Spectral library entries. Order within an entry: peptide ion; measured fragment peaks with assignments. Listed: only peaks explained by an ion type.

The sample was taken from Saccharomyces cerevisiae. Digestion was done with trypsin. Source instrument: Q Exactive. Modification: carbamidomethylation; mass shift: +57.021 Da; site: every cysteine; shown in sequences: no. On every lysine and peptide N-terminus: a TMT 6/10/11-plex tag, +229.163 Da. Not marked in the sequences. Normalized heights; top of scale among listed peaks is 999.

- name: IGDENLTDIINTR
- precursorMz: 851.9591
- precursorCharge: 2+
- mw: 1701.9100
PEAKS
175.119  163 = y1
230.171  999 = cleaved tag
315.260  123 = a1
343.255  92 = b1
373.185  50 = y3-NH3
515.304  192 = b3
616.381  292 = y5
644.345  52 = b4
758.390  169 = b5
1087.549  236 = b8
1188.625  128 = y10
1200.634  76 = b9
1360.673  108 = y12
$$$$
How sure: confident

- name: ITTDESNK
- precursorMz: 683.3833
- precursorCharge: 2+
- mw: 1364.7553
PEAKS
230.171  999 = cleaved tag
315.260  203 = a1
343.255  203 = b1
376.276  127 = y1
444.303  65 = b2
490.319  63 = y2
577.352  83 = y3
660.378  183 = b4
674.385  53 = precursor-H2O++
706.395  157 = y4
789.420  63 = b5
821.423  60 = y5
876.453  43 = b6
922.468  73 = y6
990.499  52 = b7
1023.517  194 = y7
$$$$
How sure: confident

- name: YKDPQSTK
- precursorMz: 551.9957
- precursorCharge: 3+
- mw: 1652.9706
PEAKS
230.171  356 = cleaved tag
375.750  31 = b2++
376.276  87 = y1
393.234  39 = b1
433.263  999 = b3++
477.324  61 = y2
545.819  38 = b5++
564.356  115 = y3
692.415  36 = y4
789.468  489 = y5
865.519  100 = b3
$$$$
How sure: confident

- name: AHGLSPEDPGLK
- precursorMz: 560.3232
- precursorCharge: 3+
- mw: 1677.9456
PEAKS
110.072  196 = imm H
155.082  129 = PG internal
185.092  125 = SP internal
199.108  146 = PE-CO internal
219.637  195 = b2++
227.103  141 = PE internal
230.171  874 = cleaved tag
248.148  176 = b3++
273.213  89 = a1
301.208  194 = b1
322.221  193 = y4++
339.201  241 = b5-H2O++
342.130  307 = PED internal
348.206  122 = b5++
376.277  999 = y1
410.272  70 = a2
438.267  204 = b2
489.361  298 = y2
495.289  494 = b3
546.383  592 = y3
580.378  198 = a4
608.373  289 = b4
643.435  873 = y4
667.410  126 = a5
677.395  241 = b5-H2O
695.405  255 = b5
758.464  85 = y5
$$$$
How sure: confident